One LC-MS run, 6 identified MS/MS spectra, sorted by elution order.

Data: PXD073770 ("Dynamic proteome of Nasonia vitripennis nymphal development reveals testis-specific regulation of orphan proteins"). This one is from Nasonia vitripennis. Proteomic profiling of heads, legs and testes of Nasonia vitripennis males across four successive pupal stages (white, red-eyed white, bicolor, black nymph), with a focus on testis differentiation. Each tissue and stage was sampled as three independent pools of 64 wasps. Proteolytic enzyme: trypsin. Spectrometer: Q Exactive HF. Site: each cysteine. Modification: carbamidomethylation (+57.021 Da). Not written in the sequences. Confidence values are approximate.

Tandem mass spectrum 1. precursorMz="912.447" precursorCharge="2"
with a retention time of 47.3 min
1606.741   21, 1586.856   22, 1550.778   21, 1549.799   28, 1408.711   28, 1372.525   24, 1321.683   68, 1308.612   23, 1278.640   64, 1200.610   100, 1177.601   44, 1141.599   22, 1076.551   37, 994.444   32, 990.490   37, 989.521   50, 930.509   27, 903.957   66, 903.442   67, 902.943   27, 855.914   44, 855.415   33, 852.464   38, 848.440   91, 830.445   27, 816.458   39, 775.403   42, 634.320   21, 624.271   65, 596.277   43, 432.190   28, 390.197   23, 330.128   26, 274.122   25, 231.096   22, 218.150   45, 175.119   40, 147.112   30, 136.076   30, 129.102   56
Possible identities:
- ISGDNHPICPVMLGDAK (99%)
Matched intensity: 39%
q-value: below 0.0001
Fragment ions:
1606.741   21 = b15, 1586.856   22 = unknown, 1550.778   21 = unknown, 1549.799   28 = unknown, 1408.711   28 = unknown, 1372.525   24 = unknown, 1321.683   68 = unknown, 1308.612   23 = unknown, 1278.640   64 = unknown, 1200.610   100 = y11, 1177.601   44 = unknown, 1141.599   22 = unknown, 1076.551   37 = unknown, 994.444   32 = b9, 990.490   37 = y9, 989.521   50 = unknown, 930.509   27 = unknown, 903.957   66 = unknown, 903.442   67 = p-H2O++, 902.943   27 = unknown, 855.914   44 = y16++, 855.415   33 = unknown, 852.464   38 = unknown, 848.440   91 = unknown, 830.445   27 = y8, 816.458   39 = unknown, 775.403   42 = unknown, 634.320   21 = y6, 624.271   65 = b6, 596.277   43 = a6, 432.190   28 = unknown, 390.197   23 = y4, 330.128   26 = unknown, 274.122   25 = unknown, 231.096   22 = unknown, 218.150   45 = y2, 175.119   40 = unknown, 147.112   30 = y1, 136.076   30 = unknown, 129.102   56 = y1-H2O
Looks chimeric with: ICTGLTTSHSTAFGITR, 2+, precursor 911.96. Ions: y1 (175.119), b2 (274.122), b4 (432.190), y9 (989.521), y10 (1076.551), y11 (1177.601), y12 (1278.640), y15 (1549.799)

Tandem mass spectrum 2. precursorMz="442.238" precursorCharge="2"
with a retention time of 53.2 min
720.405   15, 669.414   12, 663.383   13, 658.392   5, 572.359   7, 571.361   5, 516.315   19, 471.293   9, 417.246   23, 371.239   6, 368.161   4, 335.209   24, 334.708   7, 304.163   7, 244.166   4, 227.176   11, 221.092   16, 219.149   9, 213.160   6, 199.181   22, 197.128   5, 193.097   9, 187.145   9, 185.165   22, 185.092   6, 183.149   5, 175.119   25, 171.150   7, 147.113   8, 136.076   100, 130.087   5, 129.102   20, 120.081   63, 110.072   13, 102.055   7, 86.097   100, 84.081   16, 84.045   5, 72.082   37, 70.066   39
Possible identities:
- YGFVLER (99%)
Matched intensity: 65%
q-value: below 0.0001
Fragment ions:
720.405   15 = y6, 669.414   12 = unknown, 663.383   13 = y5, 658.392   5 = unknown, 572.359   7 = unknown, 571.361   5 = unknown, 516.315   19 = y4, 471.293   9 = unknown, 417.246   23 = y3, 371.239   6 = unknown, 368.161   4 = b3, 335.209   24 = unknown, 334.708   7 = unknown, 304.163   7 = y2, 244.166   4 = unknown, 227.176   11 = unknown, 221.092   16 = b2, 219.149   9 = unknown, 213.160   6 = VL internal, 199.181   22 = unknown, 197.128   5 = unknown, 193.097   9 = a2, 187.145   9 = unknown, 185.165   22 = VL-CO internal, 185.092   6 = unknown, 183.149   5 = unknown, 175.119   25 = y1, 171.150   7 = unknown, 147.113   8 = unknown, 136.076   100 = imm. Y, 130.087   5 = unknown, 129.102   20 = unknown, 120.081   63 = imm. F, 110.072   13 = unknown, 102.055   7 = imm. E, 86.097   100 = imm. L/I, 84.081   16 = unknown, 84.045   5 = imm. E-H2O, 72.082   37 = imm. V, 70.066   39 = unknown

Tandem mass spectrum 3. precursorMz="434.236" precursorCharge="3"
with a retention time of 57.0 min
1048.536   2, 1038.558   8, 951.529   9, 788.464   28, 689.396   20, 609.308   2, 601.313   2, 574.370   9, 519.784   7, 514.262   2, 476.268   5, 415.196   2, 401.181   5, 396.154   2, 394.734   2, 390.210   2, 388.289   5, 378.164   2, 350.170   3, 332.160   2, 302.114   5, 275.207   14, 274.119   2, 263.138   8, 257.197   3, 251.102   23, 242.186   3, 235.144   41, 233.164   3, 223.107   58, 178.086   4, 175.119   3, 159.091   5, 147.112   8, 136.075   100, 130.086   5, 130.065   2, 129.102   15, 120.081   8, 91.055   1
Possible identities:
- VYSYVDWIKK (99%)
Matched intensity: 93%
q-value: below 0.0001
Fragment ions:
1048.536   2 = unknown, 1038.558   8 = y8, 951.529   9 = y7, 788.464   28 = y6, 689.396   20 = y5, 609.308   2 = unknown, 601.313   2 = y9++, 574.370   9 = y4, 519.784   7 = y8++, 514.262   2 = VDWI internal, 476.268   5 = y7++, 415.196   2 = DWI internal, 401.181   5 = VDW internal, 396.154   2 = unknown, 394.734   2 = y6++, 390.210   2 = unknown, 388.289   5 = y3, 378.164   2 = YVD internal, 350.170   3 = b3, 332.160   2 = b3-H2O, 302.114   5 = DW internal, 275.207   14 = y2, 274.119   2 = DW-CO internal, 263.138   8 = b2, 257.197   3 = y2-H2O, 251.102   23 = YS internal, 242.186   3 = IK internal, 235.144   41 = a2, 233.164   3 = unknown, 223.107   58 = YS-CO internal, 178.086   4 = unknown, 175.119   3 = unknown, 159.091   5 = imm. W, 147.112   8 = y1, 136.075   100 = imm. Y, 130.086   5 = y1-NH3, 130.065   2 = unknown, 129.102   15 = y1-H2O, 120.081   8 = unknown, 91.055   1 = unknown

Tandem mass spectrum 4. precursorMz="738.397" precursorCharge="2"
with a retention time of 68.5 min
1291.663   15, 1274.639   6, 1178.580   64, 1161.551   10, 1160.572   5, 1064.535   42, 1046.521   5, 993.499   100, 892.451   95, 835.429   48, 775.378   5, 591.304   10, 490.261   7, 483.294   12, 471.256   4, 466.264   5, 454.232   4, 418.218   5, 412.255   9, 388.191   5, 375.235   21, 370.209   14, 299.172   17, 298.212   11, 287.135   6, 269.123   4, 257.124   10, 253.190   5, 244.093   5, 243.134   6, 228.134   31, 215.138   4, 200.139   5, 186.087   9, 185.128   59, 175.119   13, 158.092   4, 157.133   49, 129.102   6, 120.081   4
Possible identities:
- AIINATGPFTDSIR (99%)
Matched intensity: 91%
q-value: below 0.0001
Fragment ions:
1291.663   15 = y12, 1274.639   6 = y12-NH3, 1178.580   64 = y11, 1161.551   10 = y11-NH3, 1160.572   5 = y11-H2O, 1064.535   42 = y10, 1046.521   5 = y10-H2O, 993.499   100 = y9, 892.451   95 = y8, 835.429   48 = y7, 775.378   5 = unknown, 591.304   10 = y5, 490.261   7 = y4, 483.294   12 = b5, 471.256   4 = unknown, 466.264   5 = b5-NH3, 454.232   4 = unknown, 418.218   5 = y7++, 412.255   9 = b4, 388.191   5 = unknown, 375.235   21 = y3, 370.209   14 = unknown, 299.172   17 = INA internal, 298.212   11 = b3, 287.135   6 = NAT internal, 269.123   4 = NAT-H2O internal, 257.124   10 = unknown, 253.190   5 = unknown, 244.093   5 = unknown, 243.134   6 = unknown, 228.134   31 = IN internal, 215.138   4 = unknown, 200.139   5 = IN-CO internal, 186.087   9 = NA internal, 185.128   59 = b2, 175.119   13 = y1, 158.092   4 = y1-NH3, 157.133   49 = a2, 129.102   6 = unknown, 120.081   4 = imm. F

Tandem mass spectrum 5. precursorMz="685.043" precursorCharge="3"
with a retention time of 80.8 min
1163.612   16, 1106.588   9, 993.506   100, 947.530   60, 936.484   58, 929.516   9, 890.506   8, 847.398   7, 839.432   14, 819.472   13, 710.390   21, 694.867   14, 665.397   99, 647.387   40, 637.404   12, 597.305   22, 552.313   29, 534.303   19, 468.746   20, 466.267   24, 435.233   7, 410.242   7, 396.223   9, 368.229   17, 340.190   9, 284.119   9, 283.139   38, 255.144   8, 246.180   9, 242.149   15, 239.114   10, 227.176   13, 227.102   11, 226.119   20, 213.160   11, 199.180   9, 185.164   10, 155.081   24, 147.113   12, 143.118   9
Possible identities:
- HTVTLLPGAGIGPELMGYVK (99%)
Matched intensity: 90%
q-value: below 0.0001
Fragment ions:
1163.612   16 = y11, 1106.588   9 = y10, 993.506   100 = y9, 947.530   60 = b10, 936.484   58 = y8, 929.516   9 = b10-H2O, 890.506   8 = b9, 847.398   7 = unknown, 839.432   14 = y7, 819.472   13 = b8, 710.390   21 = y6, 694.867   14 = y14++, 665.397   99 = b6, 647.387   40 = b6-H2O, 637.404   12 = a6, 597.305   22 = y5, 552.313   29 = b5, 534.303   19 = b5-H2O, 468.746   20 = y8++, 466.267   24 = y4, 435.233   7 = unknown, 410.242   7 = b8++, 396.223   9 = PGAGI internal, 368.229   17 = unknown, 340.190   9 = unknown, 284.119   9 = unknown, 283.139   38 = PGAG internal, 255.144   8 = unknown, 246.180   9 = y2, 242.149   15 = AGI internal, 239.114   10 = b2, 227.176   13 = LL internal, 227.102   11 = PE internal, 226.119   20 = PGA internal, 213.160   11 = unknown, 199.180   9 = LL-CO internal, 185.164   10 = unknown, 155.081   24 = PG internal, 147.113   12 = y1, 143.118   9 = unknown

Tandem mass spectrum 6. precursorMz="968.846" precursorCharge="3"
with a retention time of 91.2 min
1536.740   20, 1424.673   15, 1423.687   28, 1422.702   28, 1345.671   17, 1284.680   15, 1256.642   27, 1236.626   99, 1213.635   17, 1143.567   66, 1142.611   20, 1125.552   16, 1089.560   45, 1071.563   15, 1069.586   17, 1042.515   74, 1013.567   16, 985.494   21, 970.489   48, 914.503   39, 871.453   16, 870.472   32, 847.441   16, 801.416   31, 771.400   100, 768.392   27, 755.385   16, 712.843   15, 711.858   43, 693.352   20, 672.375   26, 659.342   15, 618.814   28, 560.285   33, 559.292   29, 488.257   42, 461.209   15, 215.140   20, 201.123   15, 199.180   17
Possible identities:
- APGGAEPLPEGLFWLLITGDVPNDAQVK (90%)
Matched intensity: 46%
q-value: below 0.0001
Fragment ions:
1536.740   20 = unknown, 1424.673   15 = unknown, 1423.687   28 = unknown, 1422.702   28 = b14, 1345.671   17 = unknown, 1284.680   15 = unknown, 1256.642   27 = y12, 1236.626   99 = b13, 1213.635   17 = unknown, 1143.567   66 = y11, 1142.611   20 = unknown, 1125.552   16 = y11-H2O, 1089.560   45 = b12, 1071.563   15 = unknown, 1069.586   17 = unknown, 1042.515   74 = y10, 1013.567   16 = unknown, 985.494   21 = y9, 970.489   48 = unknown, 914.503   39 = unknown, 871.453   16 = unknown, 870.472   32 = y8, 847.441   16 = unknown, 801.416   31 = unknown, 771.400   100 = y7, 768.392   27 = unknown, 755.385   16 = unknown, 712.843   15 = unknown, 711.858   43 = unknown, 693.352   20 = b8, 672.375   26 = unknown, 659.342   15 = unknown, 618.814   28 = unknown, 560.285   33 = unknown, 559.292   29 = unknown, 488.257   42 = unknown, 461.209   15 = unknown, 215.140   20 = IT internal, 201.123   15 = unknown, 199.180   17 = unknown